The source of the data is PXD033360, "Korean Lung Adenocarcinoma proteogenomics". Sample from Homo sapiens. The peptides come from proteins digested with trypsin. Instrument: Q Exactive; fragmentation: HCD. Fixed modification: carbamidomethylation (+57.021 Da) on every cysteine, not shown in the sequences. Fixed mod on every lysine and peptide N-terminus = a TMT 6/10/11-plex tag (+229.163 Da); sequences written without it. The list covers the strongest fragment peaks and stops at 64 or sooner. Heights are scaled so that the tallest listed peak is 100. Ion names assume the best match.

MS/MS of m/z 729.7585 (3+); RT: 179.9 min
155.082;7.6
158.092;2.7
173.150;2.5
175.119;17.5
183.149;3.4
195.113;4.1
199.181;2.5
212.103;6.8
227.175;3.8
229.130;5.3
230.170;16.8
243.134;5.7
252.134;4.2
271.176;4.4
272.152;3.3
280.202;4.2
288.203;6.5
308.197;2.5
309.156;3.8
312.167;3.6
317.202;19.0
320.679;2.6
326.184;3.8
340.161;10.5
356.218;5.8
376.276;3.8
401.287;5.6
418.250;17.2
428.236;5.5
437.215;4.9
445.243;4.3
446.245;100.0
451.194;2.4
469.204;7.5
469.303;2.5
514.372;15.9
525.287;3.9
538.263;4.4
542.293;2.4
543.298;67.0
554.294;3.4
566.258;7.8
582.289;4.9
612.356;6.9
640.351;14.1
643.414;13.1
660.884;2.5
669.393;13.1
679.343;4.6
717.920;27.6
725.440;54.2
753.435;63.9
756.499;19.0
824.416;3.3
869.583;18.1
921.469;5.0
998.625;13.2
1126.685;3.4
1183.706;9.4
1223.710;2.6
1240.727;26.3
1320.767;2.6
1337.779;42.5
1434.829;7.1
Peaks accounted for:
155.082,int PG
158.092,y1-NH3+
175.119,y1+
195.113,int PP
199.181,int LL-CO
212.103,int PGG
227.175,int LL
230.170,cleaved tag
243.134,int EL
252.134,int PPG
271.176,y2-NH3+
288.203,y2+
308.197,int PPL
309.156,int PPGG
317.202,b1+
340.161,int PGGQ
356.218,int ELL
401.287,y3+
418.250,a2+
428.236,b2-H2O+
437.215,int PPGGQ
446.245,b2+
469.204,int PGGQE
469.303,int LLEL
514.372,y4+
525.287,b3-H2O+
543.298,b3+
566.258,int PPGGQE
582.289,int PGGQEL
612.356,y11-NH3++
640.351,b4+
643.414,y5+
660.884,y12-NH3++
669.393,y12++
717.920,y13++
725.440,a5+
753.435,b5+
756.499,y6+
869.583,y7+
998.625,y8+
1126.685,y9+
1183.706,y10+
1223.710,y11-NH3+
1240.727,y11+
1337.779,y12+
1434.829,y13+
Shortlist:
1. SEPPLPPGGQELLELLLR (confidence 0.99)
Modified residues: only the fixed ones | Mass error: +1.1 ppm | Share of listed intensity explained: 92% | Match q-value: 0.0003 | Stretches of unproven order: none